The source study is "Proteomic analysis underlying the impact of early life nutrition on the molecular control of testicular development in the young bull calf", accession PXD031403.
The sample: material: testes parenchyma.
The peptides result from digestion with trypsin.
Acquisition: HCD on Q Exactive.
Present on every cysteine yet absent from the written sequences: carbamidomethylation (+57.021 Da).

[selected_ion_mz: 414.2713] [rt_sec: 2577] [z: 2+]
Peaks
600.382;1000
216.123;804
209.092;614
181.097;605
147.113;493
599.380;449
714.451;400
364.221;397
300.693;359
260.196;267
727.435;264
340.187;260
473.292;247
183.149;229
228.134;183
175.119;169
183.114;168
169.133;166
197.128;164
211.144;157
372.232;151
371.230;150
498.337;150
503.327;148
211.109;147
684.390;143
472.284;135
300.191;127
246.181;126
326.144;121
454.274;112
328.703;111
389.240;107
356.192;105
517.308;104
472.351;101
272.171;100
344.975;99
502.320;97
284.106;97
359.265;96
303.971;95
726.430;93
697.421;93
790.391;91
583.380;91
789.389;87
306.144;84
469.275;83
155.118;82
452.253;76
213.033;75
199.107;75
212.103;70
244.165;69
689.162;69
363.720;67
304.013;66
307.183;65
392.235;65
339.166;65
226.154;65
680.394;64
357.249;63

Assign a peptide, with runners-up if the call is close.
LNQLLVK (confidence 99%)

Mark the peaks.
y(1) = 147.113 | b(2)-NH3 = 211.109 | b(2) = 228.134 | y(2) = 246.181 | b(3)-NH3 = 339.166 | b(3) = 356.192 | y(3) = 359.265 | b(4)-NH3 = 452.253 | b(4) = 469.275 | y(4) = 472.351 | y(5)-NH3 = 583.380 | y(6)-NH3 = 697.421 | y(6) = 714.451

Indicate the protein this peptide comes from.
Heat shock protein 75 kDa, mitochondrial (TRAP1, Q2TBI4), residues 692 to 698.

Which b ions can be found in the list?
b2, b3 and b4.